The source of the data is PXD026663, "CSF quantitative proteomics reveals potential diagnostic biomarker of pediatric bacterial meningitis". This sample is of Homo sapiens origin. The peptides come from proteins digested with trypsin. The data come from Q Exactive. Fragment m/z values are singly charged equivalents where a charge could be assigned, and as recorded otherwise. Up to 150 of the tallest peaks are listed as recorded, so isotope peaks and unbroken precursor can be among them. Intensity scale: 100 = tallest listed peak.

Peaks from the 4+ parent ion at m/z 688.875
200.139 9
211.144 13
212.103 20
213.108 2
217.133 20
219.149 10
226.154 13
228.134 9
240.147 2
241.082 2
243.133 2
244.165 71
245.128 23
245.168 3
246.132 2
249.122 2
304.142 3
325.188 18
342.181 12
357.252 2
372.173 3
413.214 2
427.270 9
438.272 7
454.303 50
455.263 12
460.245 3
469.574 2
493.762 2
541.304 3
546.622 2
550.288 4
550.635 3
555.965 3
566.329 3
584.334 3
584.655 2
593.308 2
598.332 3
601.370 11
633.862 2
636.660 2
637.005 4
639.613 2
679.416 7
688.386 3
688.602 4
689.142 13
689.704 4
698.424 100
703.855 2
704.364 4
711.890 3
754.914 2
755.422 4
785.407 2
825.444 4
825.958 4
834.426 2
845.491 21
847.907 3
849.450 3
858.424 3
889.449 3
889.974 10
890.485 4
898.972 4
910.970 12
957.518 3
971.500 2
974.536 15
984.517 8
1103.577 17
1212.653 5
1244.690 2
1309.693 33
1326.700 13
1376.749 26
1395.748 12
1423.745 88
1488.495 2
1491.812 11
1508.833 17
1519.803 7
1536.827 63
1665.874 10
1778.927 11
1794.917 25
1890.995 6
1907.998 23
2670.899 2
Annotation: 244.165 -> y2, 357.252 -> y3, 454.303 -> y4, 601.370 -> y5, 698.424 -> y6, 845.491 -> y7, 974.536 -> y8, 1103.577 -> y9, 211.144 -> b2, 325.188 -> b3, 438.272 -> b4, 679.416 -> b6, 711.890 -> b12(2+), 1536.827 -> b13, 550.635 -> b14(3+), 889.974 -> b15(2+), 1907.998 -> b16, 636.660 -> b16(3+), 226.154 -> y2-H2O, 584.334 -> y5-NH3, 957.518 -> y8-NH3, 1519.803 -> b13-NH3, 1890.995 -> b16-NH3, 1508.833 -> a13, 1376.749 -> prec(2+), 200.139 -> internal NL-CO, 212.103 -> internal PN, 217.133 -> internal FP-CO, 228.134 -> internal NL, 243.133 -> internal LE, 245.128 -> internal FP, 342.181 -> internal PFP, 372.173 -> internal LEE, 455.263 -> internal PFPL, 566.329 -> internal PNLLQ, 213.108 -> internal PN 13C, 245.168 -> y2 13C, 246.132 -> internal FP 13C
Ranking: {"LPNLLQLHLEHNNLEEFPFPLPK": "98%"}
PTMs: none
Chemical formula: C130H198N32O34
Monoisotopic mass: 2751.4748 Da
Share of listed intensity explained: 63%
Bonds covered: 14 of 22
Taxon: Homo sapiens
Measured neutral mass: 2751.471 Da